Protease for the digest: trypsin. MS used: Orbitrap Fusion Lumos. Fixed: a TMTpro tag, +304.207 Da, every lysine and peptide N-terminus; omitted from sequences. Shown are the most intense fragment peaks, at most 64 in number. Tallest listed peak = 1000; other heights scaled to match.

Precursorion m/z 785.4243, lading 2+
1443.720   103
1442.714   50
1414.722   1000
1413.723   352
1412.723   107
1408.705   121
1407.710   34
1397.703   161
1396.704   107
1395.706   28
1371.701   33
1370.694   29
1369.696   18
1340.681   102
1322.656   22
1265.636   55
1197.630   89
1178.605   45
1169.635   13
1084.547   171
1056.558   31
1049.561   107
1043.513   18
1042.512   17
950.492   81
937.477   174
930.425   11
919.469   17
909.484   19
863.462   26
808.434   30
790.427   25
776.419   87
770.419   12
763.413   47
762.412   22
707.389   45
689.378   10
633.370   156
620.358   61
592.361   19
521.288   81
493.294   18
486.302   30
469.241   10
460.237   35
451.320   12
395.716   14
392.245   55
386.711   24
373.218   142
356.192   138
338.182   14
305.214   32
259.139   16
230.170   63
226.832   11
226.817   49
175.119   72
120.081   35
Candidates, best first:
#1 SQ[Deamidated]VSTEFIPTR: very strong
Error: -1.9 ppm | Intensity explained: 41% | Bond coverage: 9 of 10 | Measured neutral mass: 1568.834 Da
Fragment assignments: 120.081 is immonium F; 175.119 is y1; 259.139 is y2-NH3; 305.214 is intact tag; 356.192 is y3-NH3; 373.218 is y3; 392.245 is b1; 486.302 is y4; 493.294 is a2; 521.288 is b2; 592.361 is a3; 620.358 is b3; 633.370 is y5; 689.378 is b4-H2O; 707.389 is b4; 762.412 is y6; 776.419 is p-H2O++; 790.427 is b5-H2O; 808.434 is b5; 863.462 is y7; 909.484 is a6; 919.469 is b6-H2O; 937.477 is b6; 950.492 is y8; 1049.561 is y9; 1056.558 is a7; 1084.547 is b7; 1169.635 is a8; 1178.605 is y10; 1197.630 is b8